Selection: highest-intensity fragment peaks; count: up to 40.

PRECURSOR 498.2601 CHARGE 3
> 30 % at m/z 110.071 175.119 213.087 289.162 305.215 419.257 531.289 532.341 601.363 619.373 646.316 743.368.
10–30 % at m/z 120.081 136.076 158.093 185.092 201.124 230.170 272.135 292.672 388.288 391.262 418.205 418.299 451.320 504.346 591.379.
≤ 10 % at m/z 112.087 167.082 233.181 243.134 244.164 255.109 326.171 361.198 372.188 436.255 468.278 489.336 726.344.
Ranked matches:
  (+304.21)-NLSMPDLENR 0.99
Elemental formula: C56[13C]7H106N16[15N]2O21S; Calculated mass: 1491.7676 Da; Mass error: -6.1 ppm; Cleavages seen: 9 of 9; Protein match: Beta-2-syntrophin (SNTB2, Q13425); Position in protein: 256-265; Taxon: Homo sapiens
Peak labels: 419.257 b1, 531.289 y4, 743.368 y6, 619.373 b3, 532.341 b2, 646.316 y5, 601.363 b3-H2O, 305.215 tag ion, 175.119 y1, 213.087 int PD, 289.162 y2, 272.135 y2-NH3, 504.346 a2, 591.379 a3, 185.092 int PD-CO, 391.262 a1, 158.093 y1-NH3, 201.124 int LS, 418.205 y3, 112.087 imm(R-NH3), 326.171 int PDL, 372.188 y6²⁺, 726.344 y6-NH3, 243.134 int LE

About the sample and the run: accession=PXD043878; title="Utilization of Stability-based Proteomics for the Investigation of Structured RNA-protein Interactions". Material from Homo sapiens was analysed. Recorded for this sample: strain: LNCaP; material: nuclear lysate. The proteins underwent trypsin digestion. Run on Orbitrap Exploris 480, fragmented with HCD.